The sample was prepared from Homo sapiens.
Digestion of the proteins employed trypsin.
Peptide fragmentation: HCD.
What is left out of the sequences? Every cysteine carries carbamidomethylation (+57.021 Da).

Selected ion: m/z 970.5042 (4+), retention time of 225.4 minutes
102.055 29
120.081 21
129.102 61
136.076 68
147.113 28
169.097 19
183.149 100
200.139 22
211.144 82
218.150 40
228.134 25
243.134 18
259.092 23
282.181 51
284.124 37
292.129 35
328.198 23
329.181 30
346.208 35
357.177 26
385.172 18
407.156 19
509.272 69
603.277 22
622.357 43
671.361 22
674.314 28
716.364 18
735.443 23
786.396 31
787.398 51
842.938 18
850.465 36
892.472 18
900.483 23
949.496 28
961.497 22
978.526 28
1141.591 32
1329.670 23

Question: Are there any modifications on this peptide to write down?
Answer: Yes, it is modified: oxidation on M15.

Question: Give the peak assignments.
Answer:
a2	183.149
b2	211.144
y4	509.272
immonium Y	136.076
y1-H2O	129.102
b8	787.398
b3	282.181
y5	622.357
y2	218.150
internal PAD	284.124
y7	850.465
y3	346.208
internal YQ	292.129
y9	1141.591
b15^2	786.396
y3-NH3	329.181
immonium E	102.055
y8	978.526
y1	147.113
b18^2	949.496
internal NLE	357.177
internal NL	228.134
b9	900.483
y6	735.443
internal EE	259.092
y11	1329.670
y3-H2O	328.198
y2-H2O	200.139
y8-NH3	961.497
internal PADTFA	603.277
immonium F	120.081
internal YQD	407.156
internal PA	169.097
b7	716.364
b16^2	842.938
internal LE	243.134
b17^2	892.472
internal PADT	385.172

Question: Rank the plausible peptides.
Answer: IPADTFAALKNPNAM[Oxidation]LVNLEEPLASTYQDILYQAK (0.98)

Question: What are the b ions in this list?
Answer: b2, b3, b7, b8, b9, b15, b16, b17 and b18.

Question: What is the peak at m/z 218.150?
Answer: The ion observed at m/z 218.150 is y2. It represents the last 2 residues (AK), charge 1+.